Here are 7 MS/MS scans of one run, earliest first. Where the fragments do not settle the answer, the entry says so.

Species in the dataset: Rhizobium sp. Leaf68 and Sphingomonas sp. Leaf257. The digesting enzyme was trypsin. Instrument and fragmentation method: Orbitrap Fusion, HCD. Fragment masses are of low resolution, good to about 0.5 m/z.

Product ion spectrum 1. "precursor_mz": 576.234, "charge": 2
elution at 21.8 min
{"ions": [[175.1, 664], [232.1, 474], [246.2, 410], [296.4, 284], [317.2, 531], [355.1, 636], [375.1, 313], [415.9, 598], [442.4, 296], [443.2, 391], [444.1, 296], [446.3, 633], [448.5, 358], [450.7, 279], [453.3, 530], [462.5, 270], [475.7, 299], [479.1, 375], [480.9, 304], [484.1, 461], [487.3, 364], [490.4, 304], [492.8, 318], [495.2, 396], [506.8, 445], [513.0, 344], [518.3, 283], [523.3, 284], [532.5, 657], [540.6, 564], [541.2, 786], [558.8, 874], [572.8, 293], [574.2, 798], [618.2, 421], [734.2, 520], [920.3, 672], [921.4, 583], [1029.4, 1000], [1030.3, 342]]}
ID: unknown

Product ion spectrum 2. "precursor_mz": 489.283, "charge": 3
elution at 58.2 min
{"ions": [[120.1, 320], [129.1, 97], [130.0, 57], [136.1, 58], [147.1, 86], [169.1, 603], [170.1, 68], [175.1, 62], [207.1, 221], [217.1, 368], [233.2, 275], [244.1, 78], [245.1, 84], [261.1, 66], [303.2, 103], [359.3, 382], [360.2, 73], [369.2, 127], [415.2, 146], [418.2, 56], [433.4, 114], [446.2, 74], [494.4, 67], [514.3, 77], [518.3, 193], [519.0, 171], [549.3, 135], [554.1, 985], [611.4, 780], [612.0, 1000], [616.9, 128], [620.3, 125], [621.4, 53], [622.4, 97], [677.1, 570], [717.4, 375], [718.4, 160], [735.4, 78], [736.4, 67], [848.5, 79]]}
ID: LMDAGIIINRPPR
ID confidence: 99%
Fragment ions: y1 175.1, a2 217.1, b2 245.1, y3 369.2, y7++ 433.4, y9++ 518.3, b10++ 549.3, y10++ 554.1, y11++ 611.4, y5-NH3 622.4, y12++ 677.1, y6-NH3 735.4, y7-NH3 848.5

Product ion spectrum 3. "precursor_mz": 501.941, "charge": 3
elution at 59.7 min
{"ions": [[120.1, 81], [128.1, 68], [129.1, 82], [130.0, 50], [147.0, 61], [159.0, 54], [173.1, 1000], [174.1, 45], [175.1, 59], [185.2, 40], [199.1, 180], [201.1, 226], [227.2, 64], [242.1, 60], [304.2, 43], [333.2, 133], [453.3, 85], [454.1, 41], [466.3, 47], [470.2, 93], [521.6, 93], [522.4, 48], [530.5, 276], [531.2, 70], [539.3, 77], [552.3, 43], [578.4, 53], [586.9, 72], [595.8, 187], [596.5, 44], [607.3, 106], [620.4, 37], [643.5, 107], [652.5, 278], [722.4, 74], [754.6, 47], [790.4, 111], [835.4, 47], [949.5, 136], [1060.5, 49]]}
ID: SILLQNLDHHWK
ID confidence: 99%
Fragment ions: y1-H2O 129.1, y1 147.0, Imm-W 159.0, a2 173.1, b2 201.1, y4++ 304.2, y2 333.2, y3-NH3 or b11+++ 453.3, y7-H2O++ 466.3, y3 470.2, y8-H2O++ 530.5, y8++ 539.3, y9++ 595.8, y4 607.3, y10-H2O++ 643.5, y10++ 652.5, y5 722.4, y6 835.4, y7 949.5, y8-NH3 1060.5

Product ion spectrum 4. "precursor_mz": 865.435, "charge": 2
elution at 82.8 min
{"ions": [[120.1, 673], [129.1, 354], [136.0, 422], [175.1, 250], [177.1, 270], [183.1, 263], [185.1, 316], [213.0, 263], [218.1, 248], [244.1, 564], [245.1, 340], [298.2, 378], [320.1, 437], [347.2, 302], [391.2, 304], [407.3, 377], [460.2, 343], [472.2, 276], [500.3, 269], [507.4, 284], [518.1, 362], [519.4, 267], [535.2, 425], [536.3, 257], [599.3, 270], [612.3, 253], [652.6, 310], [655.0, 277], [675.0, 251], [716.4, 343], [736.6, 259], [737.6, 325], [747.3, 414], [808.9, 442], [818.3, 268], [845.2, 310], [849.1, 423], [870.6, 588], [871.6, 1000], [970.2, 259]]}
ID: unassigned

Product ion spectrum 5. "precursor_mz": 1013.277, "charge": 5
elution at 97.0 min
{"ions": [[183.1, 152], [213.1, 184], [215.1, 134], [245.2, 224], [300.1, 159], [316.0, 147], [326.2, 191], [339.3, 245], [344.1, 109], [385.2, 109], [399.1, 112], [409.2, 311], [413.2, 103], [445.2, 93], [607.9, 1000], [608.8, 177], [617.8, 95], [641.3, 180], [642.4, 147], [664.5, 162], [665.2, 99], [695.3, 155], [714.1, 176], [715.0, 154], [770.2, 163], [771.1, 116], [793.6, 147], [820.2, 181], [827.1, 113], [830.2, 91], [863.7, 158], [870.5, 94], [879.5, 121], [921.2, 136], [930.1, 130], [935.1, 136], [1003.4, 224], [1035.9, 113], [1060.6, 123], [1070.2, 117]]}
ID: not identified

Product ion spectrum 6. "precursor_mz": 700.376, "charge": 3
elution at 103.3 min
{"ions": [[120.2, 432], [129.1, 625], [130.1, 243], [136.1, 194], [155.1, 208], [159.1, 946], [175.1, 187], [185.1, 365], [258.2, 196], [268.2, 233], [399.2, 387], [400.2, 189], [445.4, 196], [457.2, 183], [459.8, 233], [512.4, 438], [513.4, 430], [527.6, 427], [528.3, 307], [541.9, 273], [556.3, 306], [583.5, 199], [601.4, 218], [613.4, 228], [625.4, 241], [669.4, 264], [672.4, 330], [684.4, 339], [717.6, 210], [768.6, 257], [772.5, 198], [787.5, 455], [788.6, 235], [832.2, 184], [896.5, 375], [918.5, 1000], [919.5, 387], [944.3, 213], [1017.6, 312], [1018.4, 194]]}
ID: no peptide assigned

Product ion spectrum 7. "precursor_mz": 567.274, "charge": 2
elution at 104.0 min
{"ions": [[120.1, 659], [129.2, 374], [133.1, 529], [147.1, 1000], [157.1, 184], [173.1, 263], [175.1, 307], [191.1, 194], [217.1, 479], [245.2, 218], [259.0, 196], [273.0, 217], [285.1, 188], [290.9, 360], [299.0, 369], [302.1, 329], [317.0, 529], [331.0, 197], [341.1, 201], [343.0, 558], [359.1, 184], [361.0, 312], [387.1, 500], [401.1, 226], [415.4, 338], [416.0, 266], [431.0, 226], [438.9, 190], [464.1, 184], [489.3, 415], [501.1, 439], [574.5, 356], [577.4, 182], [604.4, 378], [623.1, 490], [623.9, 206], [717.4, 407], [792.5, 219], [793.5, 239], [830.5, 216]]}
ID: no reliable match